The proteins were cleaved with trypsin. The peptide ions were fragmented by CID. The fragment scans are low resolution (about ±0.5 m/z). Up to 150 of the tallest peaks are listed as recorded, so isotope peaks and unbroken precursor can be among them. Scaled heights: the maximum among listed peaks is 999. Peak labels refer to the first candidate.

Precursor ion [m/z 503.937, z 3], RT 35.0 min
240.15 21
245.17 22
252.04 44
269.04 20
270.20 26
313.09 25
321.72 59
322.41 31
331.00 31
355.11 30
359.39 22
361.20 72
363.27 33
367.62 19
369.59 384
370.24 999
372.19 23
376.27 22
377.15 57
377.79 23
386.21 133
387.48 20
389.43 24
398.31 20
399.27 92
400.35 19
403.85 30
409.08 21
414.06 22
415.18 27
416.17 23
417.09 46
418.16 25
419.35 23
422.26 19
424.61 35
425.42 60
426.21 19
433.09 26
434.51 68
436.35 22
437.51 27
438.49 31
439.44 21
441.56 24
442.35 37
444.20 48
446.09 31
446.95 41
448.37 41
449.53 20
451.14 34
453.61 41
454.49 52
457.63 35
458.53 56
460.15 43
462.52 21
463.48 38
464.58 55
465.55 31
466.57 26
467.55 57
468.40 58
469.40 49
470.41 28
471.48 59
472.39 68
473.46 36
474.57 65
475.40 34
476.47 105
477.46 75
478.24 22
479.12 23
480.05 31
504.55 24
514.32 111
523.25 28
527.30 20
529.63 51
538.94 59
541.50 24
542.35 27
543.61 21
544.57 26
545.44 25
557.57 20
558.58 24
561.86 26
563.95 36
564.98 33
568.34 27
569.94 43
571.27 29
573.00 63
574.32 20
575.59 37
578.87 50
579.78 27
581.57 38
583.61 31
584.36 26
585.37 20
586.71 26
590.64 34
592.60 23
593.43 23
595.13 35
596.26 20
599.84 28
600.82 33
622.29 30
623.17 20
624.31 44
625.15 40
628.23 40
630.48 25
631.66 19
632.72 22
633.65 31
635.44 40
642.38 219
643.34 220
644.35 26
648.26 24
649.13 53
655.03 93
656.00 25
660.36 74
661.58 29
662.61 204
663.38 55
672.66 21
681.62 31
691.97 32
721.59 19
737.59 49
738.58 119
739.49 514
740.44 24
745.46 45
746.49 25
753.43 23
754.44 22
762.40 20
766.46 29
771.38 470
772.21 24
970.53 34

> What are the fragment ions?
270.20 b(2), 370.24 y(7)++, 386.21 b(6)++, 399.27 b(3), 400.35 b(3) isotope, 514.32 b(4), 642.38 y(6), 643.34 b(5), 644.35 b(5) isotope, 739.49 y(7), 740.44 y(7) isotope, 771.38 b(6), 772.21 b(6) isotope

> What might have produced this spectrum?
RLEDEQPPTLSPK (confident)

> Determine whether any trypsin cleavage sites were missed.
1 left uncut: after R1.